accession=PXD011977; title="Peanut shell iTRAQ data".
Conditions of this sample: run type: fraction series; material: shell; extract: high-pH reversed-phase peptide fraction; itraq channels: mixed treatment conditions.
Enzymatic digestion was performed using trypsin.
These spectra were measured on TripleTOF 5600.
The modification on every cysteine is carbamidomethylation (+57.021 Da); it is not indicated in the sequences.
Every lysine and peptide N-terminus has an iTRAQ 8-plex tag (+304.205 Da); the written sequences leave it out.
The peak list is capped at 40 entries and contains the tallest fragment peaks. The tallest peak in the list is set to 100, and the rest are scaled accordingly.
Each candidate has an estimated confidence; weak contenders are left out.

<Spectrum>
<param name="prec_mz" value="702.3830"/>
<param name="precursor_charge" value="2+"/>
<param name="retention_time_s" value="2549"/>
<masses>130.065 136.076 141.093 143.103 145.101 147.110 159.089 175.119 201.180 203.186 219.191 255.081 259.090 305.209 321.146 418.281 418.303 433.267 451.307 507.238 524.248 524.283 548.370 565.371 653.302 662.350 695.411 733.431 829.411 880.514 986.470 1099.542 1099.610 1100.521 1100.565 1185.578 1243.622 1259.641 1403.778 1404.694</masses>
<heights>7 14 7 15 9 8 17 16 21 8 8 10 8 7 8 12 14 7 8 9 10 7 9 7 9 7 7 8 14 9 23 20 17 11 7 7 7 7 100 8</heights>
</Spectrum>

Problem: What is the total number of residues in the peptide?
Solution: It contains 8 residues.

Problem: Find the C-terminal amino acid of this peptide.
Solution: It is arginine (R).

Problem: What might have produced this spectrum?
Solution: LFSVEWYR
Confidence: 90%
Other possibilities: LFSIDWYR (5%)
The evidence is split between these peptides.

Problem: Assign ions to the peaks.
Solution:
- imm(Y), 136.076
- imm(W), 159.089
- y1, 175.119
- b1, 418.303
- y3-17, 507.238
- b2, 565.371
- y4, 653.302
- b5, 880.514
- y7, 986.470

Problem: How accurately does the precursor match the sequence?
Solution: theoretical_mz=702.3849; error=-2.7 ppm.

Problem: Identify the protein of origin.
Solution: phosphoenolpyruvate carboxylase (Ahy_A07g037253, A0A445CI83), residues 600 to 607; it is shared, with other genes numbering 4.